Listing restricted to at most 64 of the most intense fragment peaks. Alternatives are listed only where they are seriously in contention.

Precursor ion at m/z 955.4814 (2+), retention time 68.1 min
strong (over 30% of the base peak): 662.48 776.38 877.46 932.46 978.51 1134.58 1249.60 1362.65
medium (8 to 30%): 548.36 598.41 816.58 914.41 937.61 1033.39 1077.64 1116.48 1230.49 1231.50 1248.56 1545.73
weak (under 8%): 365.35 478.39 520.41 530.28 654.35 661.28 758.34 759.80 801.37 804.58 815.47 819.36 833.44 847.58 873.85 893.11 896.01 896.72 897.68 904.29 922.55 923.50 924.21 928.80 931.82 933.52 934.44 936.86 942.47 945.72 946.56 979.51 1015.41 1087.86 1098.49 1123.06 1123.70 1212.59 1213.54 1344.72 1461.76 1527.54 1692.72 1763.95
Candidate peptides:
1. YDLGVLDGVTTNPSLM[Oxidation]AK [0.99]
Error: -1.1 ppm
Intensity explained: 82%
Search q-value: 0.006
Measured neutral mass: 1908.948 Da
What each peak is:
* 478.39 = y4
* 520.41 = a5
* 530.28 = b5-H2O
* 548.36 = b5
* 661.28 = b6
* 662.48 = y6
* 759.80 = y15++
* 776.38 = y7 or b7
* 815.47 = b8-H2O
* 816.58 = y16++
* 833.44 = b8
* 873.85 = y17++
* 877.46 = y8
* 914.41 = b9-H2O
* 932.46 = b9
* 933.52 = b9 iso1
* 946.56 = prec-H2O++
* 978.51 = y9
* 979.51 = y9 iso1
* 1015.41 = b10-H2O
* 1033.39 = b10
* 1077.64 = y10
* 1116.48 = b11-H2O or y11-H2O
* 1134.58 = y11
* 1230.49 = b12-H2O
* 1231.50 = b12-H2O iso1
* 1248.56 = b12
* 1249.60 = y12
* 1344.72 = y13-H2O
* 1362.65 = y13
* 1461.76 = y14
* 1545.73 = b15
* 1692.72 = b16
* 1763.95 = b17

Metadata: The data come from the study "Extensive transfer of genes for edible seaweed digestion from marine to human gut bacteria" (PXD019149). Sample from Bacteroides thetaiotaomicron. Cells harvested in mid-exponential phase; soluble proteome by sonication, then SDS-PAGE with 10 gel slices and trypsin digestion; nano-UPLC C18 reversed-phase on LTQ-Orbitrap. Conditions of this sample: strain: 3731. The sample was digested using trypsin. Acquisition: CID on LTQ Orbitrap Classic. The fragment scans are low resolution (about ±0.5 m/z).